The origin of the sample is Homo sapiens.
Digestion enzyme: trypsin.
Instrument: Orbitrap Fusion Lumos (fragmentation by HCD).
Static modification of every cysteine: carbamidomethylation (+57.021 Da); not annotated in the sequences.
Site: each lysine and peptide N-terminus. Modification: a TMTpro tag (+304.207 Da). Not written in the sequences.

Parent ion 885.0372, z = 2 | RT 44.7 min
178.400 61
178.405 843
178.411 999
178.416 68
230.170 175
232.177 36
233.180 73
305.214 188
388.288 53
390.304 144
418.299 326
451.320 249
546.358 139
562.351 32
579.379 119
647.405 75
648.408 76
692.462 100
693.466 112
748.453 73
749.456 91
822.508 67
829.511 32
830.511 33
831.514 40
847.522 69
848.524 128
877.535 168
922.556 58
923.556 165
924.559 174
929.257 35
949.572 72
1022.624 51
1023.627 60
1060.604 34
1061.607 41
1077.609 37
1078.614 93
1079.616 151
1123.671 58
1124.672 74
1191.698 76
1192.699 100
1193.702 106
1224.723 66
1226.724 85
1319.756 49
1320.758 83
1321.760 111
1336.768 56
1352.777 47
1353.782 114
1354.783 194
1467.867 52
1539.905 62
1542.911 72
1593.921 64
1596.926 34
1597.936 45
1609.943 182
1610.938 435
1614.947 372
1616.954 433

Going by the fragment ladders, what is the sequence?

Precursor at m/z 885.0372 and 2+, hence neutral mass 1768.060 Da.

y ions, from the C-terminus, starting at water plus a proton (19.018):
y1 451.320: +432.302 = K(+304.21)
y2 579.379: +128.059 = Q
y3 692.462: +113.083 = L/I
y5 922.556: +230.094 = a gap that fits E + T, or M + V (order open)
Last y ion to MH+: 846.51 = an unassigned stretch

Series: b; read from: N-terminus; start: a proton (1.007):
b1 418.299: +417.292 = L/I with the terminal +304.21
b2 546.358: +128.059 = Q
b3 647.405: +101.047 = T
b4 748.453: +101.048 = T
b5 847.522: +99.069 = V
b7 1077.609: +230.087 = a gap that fits E + T (order open)
From the end of the b ladder to the whole peptide (MH+, less water): 673.45 = an unassigned stretch

Result: LQTTV[230.087]LQK, incomplete where a mass is shown. L stands for leucine or isoleucine, which have the same mass.

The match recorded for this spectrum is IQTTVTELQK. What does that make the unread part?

TE accounts for the 230.087 gap (calc. 230.090).
The whole peptide comes to 1768.059 Da, against 1768.060 measured.

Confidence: near certain
What each peak is: 305.214 (whole tag); 390.304 (a(1)); 418.299 (b(1)); 451.320 (y(1)); 546.358 (b(2)); 562.351 (y(2)-NH3); 579.379 (y(2)); 647.405 (b(3)); 692.462 (y(3)); 748.453 (b(4)); 829.511 (b(5)-H2O); 830.511 (b(5)-H2O+i); 847.522 (b(5)); 922.556 (y(5)); 1077.609 (b(7))